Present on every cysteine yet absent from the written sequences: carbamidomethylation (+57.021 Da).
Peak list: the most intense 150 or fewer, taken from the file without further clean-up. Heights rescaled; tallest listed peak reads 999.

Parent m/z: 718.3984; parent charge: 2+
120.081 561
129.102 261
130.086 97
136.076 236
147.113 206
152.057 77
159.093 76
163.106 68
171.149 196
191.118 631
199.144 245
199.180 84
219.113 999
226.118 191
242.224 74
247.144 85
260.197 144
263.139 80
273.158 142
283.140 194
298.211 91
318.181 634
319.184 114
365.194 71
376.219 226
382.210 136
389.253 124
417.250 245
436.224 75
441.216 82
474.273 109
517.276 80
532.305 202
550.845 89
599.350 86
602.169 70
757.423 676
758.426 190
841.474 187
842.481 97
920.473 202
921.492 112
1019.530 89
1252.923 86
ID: AFVVVYPQGVAGTK
Probability: 99%
Mods: none
Molecular formula: C68H106N16O18
Theoretical neutral mass: 1434.7871 Da
Intensity explained: 76%
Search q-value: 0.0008
From protein: Poly(3-hydroxybutyrate) depolymerase (PROFUN_03327, A0A2P6NWS8)
Position in protein: 870-883
Precursor neutral mass: 1434.782 Da
Labelled peaks: 219.113: b_2+; 757.423: y_8+; 318.181: b_3+; 191.118: a_2+; 120.081: immonium F; 129.102: y_1-H2O+; 199.144: internal VV; 417.250: b_4+; 136.076: immonium Y; 376.219: y_4+; 147.113: y_1+; 532.305: y_6+; 171.149: internal VV-CO; 283.140: internal PQG; 226.118: internal PQ; 758.426: y_8+ 13C; 382.210: internal PQGV; 389.253: a_4+; 319.184: b_3+ 13C; 130.086: y_1-NH3+; 298.211: internal VVV; 247.144: internal FV; 263.139: internal VY

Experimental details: Species in the dataset: Lodderomyces parapsilosis and Planoprotostelium fungivorum. Sample conditions: material: amoeba trophozoite cytoplasmic granules; medium: 2 mM phosphate buffer with Candida parapsilosis as food; extract: 2% acetic acid extract of membrane pellet, 10 kDa concentrated. Protease: trypsin. The experiment used Q Exactive HF as its mass spectrometer.